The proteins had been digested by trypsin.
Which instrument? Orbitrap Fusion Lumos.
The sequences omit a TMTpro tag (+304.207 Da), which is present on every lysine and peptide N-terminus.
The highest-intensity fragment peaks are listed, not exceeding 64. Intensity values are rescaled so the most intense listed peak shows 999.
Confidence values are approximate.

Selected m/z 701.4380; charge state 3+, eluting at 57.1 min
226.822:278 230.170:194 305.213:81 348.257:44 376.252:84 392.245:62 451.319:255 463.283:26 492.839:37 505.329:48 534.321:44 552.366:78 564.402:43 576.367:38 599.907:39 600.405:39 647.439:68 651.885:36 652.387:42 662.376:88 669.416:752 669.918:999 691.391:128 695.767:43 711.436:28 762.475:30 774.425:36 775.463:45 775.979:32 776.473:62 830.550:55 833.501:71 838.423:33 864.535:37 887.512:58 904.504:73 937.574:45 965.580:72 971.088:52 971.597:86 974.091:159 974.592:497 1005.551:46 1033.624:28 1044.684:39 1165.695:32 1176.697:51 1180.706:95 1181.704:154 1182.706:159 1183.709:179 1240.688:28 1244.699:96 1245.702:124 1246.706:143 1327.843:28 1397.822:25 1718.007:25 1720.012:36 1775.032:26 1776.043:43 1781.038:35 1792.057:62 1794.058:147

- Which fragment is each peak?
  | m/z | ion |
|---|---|
| 451.32 | y1 |
| 552.37 | y2 |
| 492.84 | y3^2 |
| 599.91 | y5^2 |
| 1327.84 | y6 |
| 376.25 | b1 |
| 463.28 | b2 |
| 534.32 | b3 |
| 662.38 | b4 |
| 775.46 | b5 |
| 904.50 | b6 |
| 1005.55 | b7 |
| 775.98 | b9^2 |
| 348.26 | a1 |
| 695.77 | prec-17^3 |
| 305.21 | intact tag |
| 600.41 | y5^2+i |

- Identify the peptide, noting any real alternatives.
  ASAQLETIKTK [99%]

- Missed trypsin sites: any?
  1; cleavage was missed after K9.

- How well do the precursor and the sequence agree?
  Since the calculated m/z is 701.4382, the error works out to -0.3 ppm.

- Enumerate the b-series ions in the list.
  b1, b2, b3, b4, b5, b6, b7 and b9.